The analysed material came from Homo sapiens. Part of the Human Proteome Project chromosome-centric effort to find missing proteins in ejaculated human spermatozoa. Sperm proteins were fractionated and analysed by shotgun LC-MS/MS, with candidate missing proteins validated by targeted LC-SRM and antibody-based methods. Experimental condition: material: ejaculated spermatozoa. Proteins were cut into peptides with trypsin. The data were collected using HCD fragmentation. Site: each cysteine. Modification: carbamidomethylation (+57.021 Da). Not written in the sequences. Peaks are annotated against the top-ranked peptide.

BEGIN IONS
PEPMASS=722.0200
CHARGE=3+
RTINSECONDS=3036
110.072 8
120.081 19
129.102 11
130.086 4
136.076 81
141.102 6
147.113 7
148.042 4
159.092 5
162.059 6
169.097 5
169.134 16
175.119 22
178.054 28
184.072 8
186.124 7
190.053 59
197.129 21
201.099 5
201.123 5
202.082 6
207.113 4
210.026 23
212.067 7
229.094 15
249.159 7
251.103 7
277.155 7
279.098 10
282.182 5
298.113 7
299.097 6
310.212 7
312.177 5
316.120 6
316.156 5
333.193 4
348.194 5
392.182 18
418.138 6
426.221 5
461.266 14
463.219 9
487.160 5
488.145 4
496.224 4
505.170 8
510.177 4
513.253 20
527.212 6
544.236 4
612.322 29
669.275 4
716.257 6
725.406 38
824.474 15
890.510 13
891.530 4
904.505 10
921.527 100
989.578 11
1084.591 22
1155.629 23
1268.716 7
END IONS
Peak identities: 175.12 = y(1) +R | 312.18 = y(2) +H | 426.22 = y(3) +N | 513.25 = y(4) +S | 612.32 = y(5) +V | 725.41 = y(6) +I | 824.47 = y(7) +V | 921.53 = y(8) +P | 461.27 = y(8)^2 | 1084.59 = y(9) +Y | 1155.63 = y(10) +A | 1268.72 = y(11) +L | 190.05 = b(1) +(ac)-M(ox) | 418.14 = b(3) +NN | 505.17 = b(4) +S | 496.22 = y(4)-NH3 | 904.51 = y(8)-NH3 | 487.16 = b(4)-H2O | 488.15 = b(4)-NH3 | 716.26 = b(6)-NH3 | 162.06 = a(1) | 169.13 = int PV-CO | 184.07 = int NS-H2O | 197.13 = int PV | 201.10 = int NN-CO | 201.12 = int SL | 202.08 = int NS | 229.09 = int NN | 249.16 = int YL-CO | 251.10 = int DY-CO | 277.16 = int YL | 279.10 = int DY | 310.21 = int PVI | 348.19 = int YLA | 392.18 = int LDY | 463.22 = int DYLA | 110.07 = imm. H | 136.08 = imm. Y
Interpretation: (ac)-M(ox)NNSLDYLAYPVIVSNHR
Certainty: confident, 99%
PTMs: acetylation on the N-terminus and oxidation on M1
Monoisotopic mass: 2163.0419 Da
Cleavages seen: 14 of 17
Protein: Sperm axonemal maintenance protein CFAP97D1 (CFAP97D1, B2RV13)
Precursor neutral mass: 2163.038 Da
Residues the ladder does not order: L5-Y7